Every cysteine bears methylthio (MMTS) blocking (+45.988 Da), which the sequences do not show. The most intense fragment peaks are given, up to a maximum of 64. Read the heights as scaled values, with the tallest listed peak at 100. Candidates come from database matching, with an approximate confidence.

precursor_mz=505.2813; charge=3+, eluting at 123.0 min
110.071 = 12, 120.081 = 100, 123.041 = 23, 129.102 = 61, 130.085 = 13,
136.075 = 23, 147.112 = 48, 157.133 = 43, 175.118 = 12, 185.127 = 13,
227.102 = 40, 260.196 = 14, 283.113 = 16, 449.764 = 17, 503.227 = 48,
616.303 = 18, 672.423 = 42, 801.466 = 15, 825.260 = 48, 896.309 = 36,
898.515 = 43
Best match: NKEMIPEALEVLK
How sure: confident, 99%
Modifications: none
Elemental formula: C67H116N16O21S
Error: -0.1 ppm
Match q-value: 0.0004
Source protein: Phosphoribosylaminoimidazole carboxylase (ADE2, P21264)
Order not shown by the fragments: N1-M4, A8-V11
Identified fragments: 129.102 (y_1-H2O+) | 130.085 (y_1-NH3+) | 147.112 (y_1+) | 260.196 (y_2+) | 449.764 (y_8++) | 503.227 (b_4+) | 616.303 (b_5+) | 672.423 (y_6+) | 801.466 (y_7+) | 898.515 (y_8+)

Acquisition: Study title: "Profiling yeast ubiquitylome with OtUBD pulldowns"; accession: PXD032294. Material from Saccharomyces cerevisiae was analysed. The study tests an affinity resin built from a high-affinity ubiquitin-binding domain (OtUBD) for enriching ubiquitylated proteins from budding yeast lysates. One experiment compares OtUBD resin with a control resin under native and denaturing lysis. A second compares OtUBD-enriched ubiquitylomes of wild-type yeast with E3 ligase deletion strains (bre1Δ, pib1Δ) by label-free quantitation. The sample: material: whole cell lysate, affinity pulldown eluate; medium: YPD; time: mid-exponential phase. The protease here was trypsin. The data come from Q Exactive.